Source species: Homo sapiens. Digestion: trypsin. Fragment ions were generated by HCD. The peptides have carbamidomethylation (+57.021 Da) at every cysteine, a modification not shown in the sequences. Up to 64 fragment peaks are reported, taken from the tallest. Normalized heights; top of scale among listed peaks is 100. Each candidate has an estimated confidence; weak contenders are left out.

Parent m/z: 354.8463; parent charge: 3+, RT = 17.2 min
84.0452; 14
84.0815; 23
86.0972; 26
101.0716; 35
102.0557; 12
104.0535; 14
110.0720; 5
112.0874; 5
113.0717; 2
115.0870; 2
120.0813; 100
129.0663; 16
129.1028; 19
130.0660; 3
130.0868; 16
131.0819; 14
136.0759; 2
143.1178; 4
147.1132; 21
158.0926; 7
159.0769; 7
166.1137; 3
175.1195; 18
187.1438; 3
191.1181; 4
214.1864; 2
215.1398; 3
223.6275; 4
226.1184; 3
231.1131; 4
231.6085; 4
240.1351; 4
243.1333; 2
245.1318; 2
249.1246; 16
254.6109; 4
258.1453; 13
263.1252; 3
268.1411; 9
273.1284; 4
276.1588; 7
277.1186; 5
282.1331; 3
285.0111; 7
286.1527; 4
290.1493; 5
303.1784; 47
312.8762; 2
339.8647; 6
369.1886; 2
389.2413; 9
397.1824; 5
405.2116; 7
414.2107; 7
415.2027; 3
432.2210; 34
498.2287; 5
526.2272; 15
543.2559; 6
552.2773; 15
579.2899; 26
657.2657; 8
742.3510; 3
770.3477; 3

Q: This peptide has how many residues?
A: Its length is 8 residues.

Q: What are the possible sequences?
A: QREEMLEK
Match probability: 99%

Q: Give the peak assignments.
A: 147.1132 y1+, 276.1588 y2+, 389.2413 y3+, 414.2107 b3+, 543.2559 b4+, 129.1028 y1-H2O+, 130.0868 y1-NH3+, 258.1453 y2-H2O+, 130.0660 y2-NH3++, 268.1411 b2-NH3+, 397.1824 b3-NH3+, 526.2272 b4-NH3+, 263.1252 b4-H2O++, 657.2657 b5-NH3+, 770.3477 b6-NH3+, 101.0716 a1+, 84.0452 imm E-H2O, 84.0815 imm K-NH3, 86.0972 imm L/I, 102.0557 imm E, 104.0535 imm M, 112.0874 imm R-NH3